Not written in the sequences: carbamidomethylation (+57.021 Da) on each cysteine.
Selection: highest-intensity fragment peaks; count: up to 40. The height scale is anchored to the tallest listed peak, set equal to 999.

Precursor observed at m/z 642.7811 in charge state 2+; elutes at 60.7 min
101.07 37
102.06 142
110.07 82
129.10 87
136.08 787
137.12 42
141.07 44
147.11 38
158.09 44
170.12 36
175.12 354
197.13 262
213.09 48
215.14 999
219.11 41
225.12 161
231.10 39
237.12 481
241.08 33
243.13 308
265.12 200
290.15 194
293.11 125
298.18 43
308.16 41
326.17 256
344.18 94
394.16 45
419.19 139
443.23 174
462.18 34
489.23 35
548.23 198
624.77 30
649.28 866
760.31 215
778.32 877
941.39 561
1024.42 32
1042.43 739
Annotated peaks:
175.12,y1 +R
290.15,y2 +D
419.19,y3 +E
548.23,y4 +E
649.28,y5 +T
778.32,y6 +Q[Deamidated]
941.39,y7 +Y
1042.43,y8 +T
243.13,b2 +EL
344.18,b3 +T
158.09,y1-NH3
760.31,y6-H2O
1024.42,y8-H2O
225.12,b2-H2O
326.17,b3-H2O
489.23,b4-H2O
102.06,a1
215.14,a2
213.09,internal Q[Deamidated]T-H2O
231.10,internal Q[Deamidated]T
237.12,internal TY-CO
265.12,internal TY
293.11,internal YQ[Deamidated]
394.16,internal TYQ[Deamidated]
136.08,imm. Y
Proposed sequence: ELTYQ[Deamidated]TEEDR, probability 0.99
Theoretical neutral mass: 1283.5517 Da; Error: -3.2 ppm; Observed mass: 1283.548 Da; Stretches of unproven order: E1-L2

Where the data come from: Organism: Homo sapiens. Experimental condition: material: formalin-fixed paraffin-embedded tumor tissue; clinical group: diffuse large B-cell lymphoma; mixed: patient tumor and super-SILAC cell line standard; extract: tryptic peptides, strong anion exchange fractionation. Proteolysis was carried out with trypsin. Spectra were acquired by HCD fragmentation.